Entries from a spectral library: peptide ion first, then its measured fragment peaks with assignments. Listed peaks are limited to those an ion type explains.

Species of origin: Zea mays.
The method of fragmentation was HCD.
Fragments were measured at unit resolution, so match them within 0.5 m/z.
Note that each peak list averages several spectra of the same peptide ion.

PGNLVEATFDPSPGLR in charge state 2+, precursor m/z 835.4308
155.1 9 b2
175.1 10 y1
269.1 30 b3
354.3 19 a4
365.2 6 b4-NH3
382.3 26 b4
383.3 5 b4 iso1
425.4 6 y4-NH3
442.4 8 y4
453.3 8 a5
464.3 9 b5-NH3
481.4 9 b5
529.4 5 y5
593.4 7 b6-NH3
609.5 4 y6-NH3
610.5 8 b6
626.5 100 y6
627.4 20 y6 iso1
681.5 4 b7
741.5 5 y7
888.6 9 y8
989.6 15 y9
990.6 6 y9 iso1
1044.5 5 b10
1060.6 18 y10
1061.6 7 y10 iso1
1171.6 6 y11-H2O
1189.7 31 y11
1190.7 14 y11 iso1
1288.7 15 y12
1289.7 7 y12 iso1
Estimated probability: 0.99

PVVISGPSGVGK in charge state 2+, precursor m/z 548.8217
130.2 8 y1-NH3
147.1 11 y1
169.1 100 a2
197.1 93 b2
204.2 8 y2
296.2 53 b3
303.3 6 y3
360.3 13 y4
381.3 10 a4
409.3 8 b4
544.4 15 y6
601.4 39 y7
602.4 9 y7 iso1
670.4 6 y8-H2O
688.5 85 y8
689.5 18 y8 iso1
719.5 5 b8-H2O
801.5 65 y9
802.5 16 y9 iso1
882.6 9 y10-H2O
883.6 12 y10-NH3
884.6 7 y10-NH3 iso1
900.6 79 y10
901.6 28 y10 iso1
999.7 14 y11
1000.6 5 y11 iso1
Estimated probability: 0.99